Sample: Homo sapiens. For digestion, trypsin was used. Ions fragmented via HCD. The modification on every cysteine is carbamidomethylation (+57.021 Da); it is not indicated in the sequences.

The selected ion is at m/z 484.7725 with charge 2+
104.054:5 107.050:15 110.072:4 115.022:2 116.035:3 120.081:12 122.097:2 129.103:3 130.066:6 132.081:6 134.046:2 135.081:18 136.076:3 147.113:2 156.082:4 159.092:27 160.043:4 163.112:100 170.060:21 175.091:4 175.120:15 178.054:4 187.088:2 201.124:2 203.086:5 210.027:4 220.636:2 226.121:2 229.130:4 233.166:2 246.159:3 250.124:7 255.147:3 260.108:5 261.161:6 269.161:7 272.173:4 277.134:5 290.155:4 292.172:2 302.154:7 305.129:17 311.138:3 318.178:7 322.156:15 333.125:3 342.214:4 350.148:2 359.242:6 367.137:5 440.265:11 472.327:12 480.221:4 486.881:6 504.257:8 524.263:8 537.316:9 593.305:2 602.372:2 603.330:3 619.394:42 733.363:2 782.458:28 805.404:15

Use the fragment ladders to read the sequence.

The neutral mass of the precursor (m/z 484.7725, 2+) is 967.530 Da.

Stepping through the y ions from the C-terminus, beginning from water plus a proton (19.018):
y1 175.120: +156.102 = R
y2 246.159: +71.039 = A
y3 359.242: +113.083 = L/I
y4 472.327: +113.085 = L/I
y5 619.394: +147.067 = F
y6 782.458: +163.064 = Y
Beyond the last y ion, up to the whole peptide (MH+): 186.08 = W

The peptide matched here is WYFLLAR; its mass is calculated as 967.528 Da. Note that the steps do not separate L from I.

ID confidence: 99%
Assignments: 619.394 [y5], 782.458 [y6], 159.092 [immonium W], 175.120 [y1], 322.156 [a2], 120.081 [immonium F], 472.327 [y4], 359.242 [y3], 342.214 [y3-NH3], 229.130 [y2-NH3], 136.076 [immonium Y], 246.159 [y2], 350.148 [b2], 602.372 [y5-NH3]